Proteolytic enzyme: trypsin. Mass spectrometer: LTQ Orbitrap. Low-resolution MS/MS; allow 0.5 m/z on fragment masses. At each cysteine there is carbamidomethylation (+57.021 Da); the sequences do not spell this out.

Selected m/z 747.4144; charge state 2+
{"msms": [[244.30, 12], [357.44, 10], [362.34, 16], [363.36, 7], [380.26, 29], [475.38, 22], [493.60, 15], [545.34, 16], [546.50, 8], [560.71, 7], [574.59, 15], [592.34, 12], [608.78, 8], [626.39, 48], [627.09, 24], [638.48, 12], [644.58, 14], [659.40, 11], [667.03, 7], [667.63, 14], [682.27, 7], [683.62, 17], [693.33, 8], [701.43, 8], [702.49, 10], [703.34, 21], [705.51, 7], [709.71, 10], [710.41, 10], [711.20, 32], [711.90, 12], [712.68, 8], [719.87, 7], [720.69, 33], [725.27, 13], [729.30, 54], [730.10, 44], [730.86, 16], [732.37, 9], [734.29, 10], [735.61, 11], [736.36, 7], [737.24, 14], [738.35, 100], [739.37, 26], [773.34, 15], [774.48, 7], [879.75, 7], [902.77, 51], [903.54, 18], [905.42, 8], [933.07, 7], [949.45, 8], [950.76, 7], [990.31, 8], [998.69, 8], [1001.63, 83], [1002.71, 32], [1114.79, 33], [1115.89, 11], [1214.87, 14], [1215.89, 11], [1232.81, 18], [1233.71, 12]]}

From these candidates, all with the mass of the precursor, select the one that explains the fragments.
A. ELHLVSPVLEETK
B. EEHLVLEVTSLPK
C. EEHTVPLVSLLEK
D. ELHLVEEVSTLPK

ELHLVEEVSTLPK, labeled D. Matched b and y ions by option: 7 for A, 9 for B, 2 for C and 14 for D.

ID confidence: 99%
Peak annotations: {"244.30": "y2", "357.44": "y3", "362.34": "b3-H2O", "380.26": "b3", "475.38": "b4-H2O", "545.34": "y5", "574.59": "b5-H2O", "592.34": "b5", "626.39": "y11^2", "644.58": "y6", "693.33": "a6", "703.34": "b6-H2O", "738.35": "prec-H2O^2", "773.34": "y7", "774.48": "y7 isotope", "902.77": "y8", "949.45": "b8", "1001.63": "y9", "1002.71": "y9 isotope", "1114.79": "y10", "1115.89": "y10 isotope", "1232.81": "b11-H2O", "1233.71": "b11-H2O isotope"}